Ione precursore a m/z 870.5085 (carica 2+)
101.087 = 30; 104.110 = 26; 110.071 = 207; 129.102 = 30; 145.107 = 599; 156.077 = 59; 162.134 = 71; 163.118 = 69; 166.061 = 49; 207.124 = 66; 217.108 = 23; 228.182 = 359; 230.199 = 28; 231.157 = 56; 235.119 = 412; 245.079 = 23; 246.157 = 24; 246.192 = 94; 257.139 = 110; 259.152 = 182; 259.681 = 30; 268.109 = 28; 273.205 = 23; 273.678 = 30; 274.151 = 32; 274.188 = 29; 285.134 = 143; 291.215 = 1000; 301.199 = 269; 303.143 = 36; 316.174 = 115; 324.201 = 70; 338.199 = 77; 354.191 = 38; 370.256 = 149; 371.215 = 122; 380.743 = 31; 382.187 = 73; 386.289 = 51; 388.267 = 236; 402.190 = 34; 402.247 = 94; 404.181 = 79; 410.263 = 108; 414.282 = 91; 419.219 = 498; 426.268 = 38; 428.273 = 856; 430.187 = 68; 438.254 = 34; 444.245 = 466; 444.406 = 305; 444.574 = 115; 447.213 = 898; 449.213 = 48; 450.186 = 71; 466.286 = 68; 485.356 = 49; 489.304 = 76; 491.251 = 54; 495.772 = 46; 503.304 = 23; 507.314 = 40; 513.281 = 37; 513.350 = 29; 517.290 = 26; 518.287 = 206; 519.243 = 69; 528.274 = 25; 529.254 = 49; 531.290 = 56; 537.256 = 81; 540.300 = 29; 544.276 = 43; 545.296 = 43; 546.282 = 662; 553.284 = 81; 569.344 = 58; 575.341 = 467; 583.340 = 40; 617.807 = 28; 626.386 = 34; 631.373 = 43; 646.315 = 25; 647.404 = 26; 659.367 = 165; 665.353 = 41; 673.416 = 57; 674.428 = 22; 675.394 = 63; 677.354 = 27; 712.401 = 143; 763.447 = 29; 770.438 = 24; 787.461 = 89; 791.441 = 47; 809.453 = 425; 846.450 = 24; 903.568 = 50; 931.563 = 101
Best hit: [+144.1021]-NGMVLK[+144.1021]PHFHK[+144.1021]
Confidence: secure
Calculated monoisotopic mass: 1739.0030 Da | Mass error: -0.3 ppm | Explained intensity: 65% | Cleavages seen: 10 of 10 | Protein match: Large ribosomal subunit protein eL13 (RPL13, P26373) | Location: 6-16 | Taxon: Homo sapiens | Observed mass: 1739.002 Da
Assignments: y1 +K[+144.1021] = 291.215 | y2 +H = 428.273 | y3 +F = 575.341 | y4 +H = 712.401 | y5 +P = 809.453 | y8++ +VLK[+144.1021] = 647.404 | b1 +[+144.1021]-N = 259.152 | b2 +G = 316.174 | b3 +M = 447.213 | b4 +V = 546.282 | b5 +L = 659.367 | b6 +K[+144.1021] = 931.563 | b6++ = 466.286 | b8++ +PH = 583.340 | y1-H2O = 273.205 | y1-NH3 = 274.188 | y2-H2O = 410.263 | b3-NH3 = 430.187 | b4-H2O = 528.274 | b4-NH3 = 529.254 | a1 = 231.157 | a3 = 419.219 | a4 = 518.287 | a5 = 631.373 | a6 = 903.568 | internal PH-CO = 207.124 | internal PH = 235.119 | internal HF-CO = 257.139 | internal HF = 285.134 | internal K[+144.1021]P = 370.256 | internal PHF = 382.187 | internal LK[+144.1021] = 386.289 | internal VLK[+144.1021] = 485.356 | internal K[+144.1021]PH = 507.314 | internal PHFH = 519.243 | imm(H) = 110.071 | intact tag = 145.107

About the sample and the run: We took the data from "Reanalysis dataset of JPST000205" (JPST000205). The analysed material came from Homo sapiens. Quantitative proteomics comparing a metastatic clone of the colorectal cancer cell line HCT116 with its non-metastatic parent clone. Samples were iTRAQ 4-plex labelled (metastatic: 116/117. Recorded for this sample: strain: HCT116; material: cells; health: colorectal cancer; itraq mix: metastatic clone (116, 117) vs non-metastatic parent clone (114, 115). The sample was digested using trypsin. Instrument of acquisition: LTQ Orbitrap Velos.